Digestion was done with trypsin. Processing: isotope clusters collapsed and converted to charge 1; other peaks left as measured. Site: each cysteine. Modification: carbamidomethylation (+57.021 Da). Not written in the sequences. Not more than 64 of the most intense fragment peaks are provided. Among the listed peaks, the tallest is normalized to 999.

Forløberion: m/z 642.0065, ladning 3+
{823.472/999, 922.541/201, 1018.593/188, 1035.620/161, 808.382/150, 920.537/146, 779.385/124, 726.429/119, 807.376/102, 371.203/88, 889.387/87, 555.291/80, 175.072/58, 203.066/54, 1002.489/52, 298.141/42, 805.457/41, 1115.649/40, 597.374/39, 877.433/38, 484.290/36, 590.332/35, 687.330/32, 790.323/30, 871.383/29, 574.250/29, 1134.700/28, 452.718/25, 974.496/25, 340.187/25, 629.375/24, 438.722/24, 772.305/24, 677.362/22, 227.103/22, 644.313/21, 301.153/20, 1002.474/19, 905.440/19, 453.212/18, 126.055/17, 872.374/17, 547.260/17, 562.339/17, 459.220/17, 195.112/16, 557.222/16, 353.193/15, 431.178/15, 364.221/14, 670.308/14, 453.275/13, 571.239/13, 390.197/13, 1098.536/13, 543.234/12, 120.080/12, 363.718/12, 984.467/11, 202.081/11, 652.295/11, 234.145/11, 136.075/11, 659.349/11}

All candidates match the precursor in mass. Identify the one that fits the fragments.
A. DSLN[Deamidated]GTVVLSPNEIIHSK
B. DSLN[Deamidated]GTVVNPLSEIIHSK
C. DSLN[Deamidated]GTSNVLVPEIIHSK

The answer is C.

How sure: near certain
Peak annotations: 175.072 a2 | 202.081 internal SN | 203.066 b2 | 227.103 internal PE | 234.145 y2 | 298.141 b3-H2O | 301.153 internal SNV | 340.187 internal PEI | 353.193 y3-H2O | 363.718 y6²⁺ | 371.203 y3 | 431.178 b4 | 453.275 internal PEII | 484.290 y4 | 571.239 b6-H2O | 590.332 internal PEIIH | 597.374 y5 | 677.362 internal PEIIHS | 772.305 b8-H2O | 790.323 b8 | 805.457 y7-H2O | 823.472 y7 | 871.383 b9-H2O | 872.374 b9-NH3 | 889.387 b9 | 922.541 y8 | 984.467 b10-H2O | 1002.474 b10 | 1018.593 y9-NH3 | 1035.620 y9 | 1134.700 y10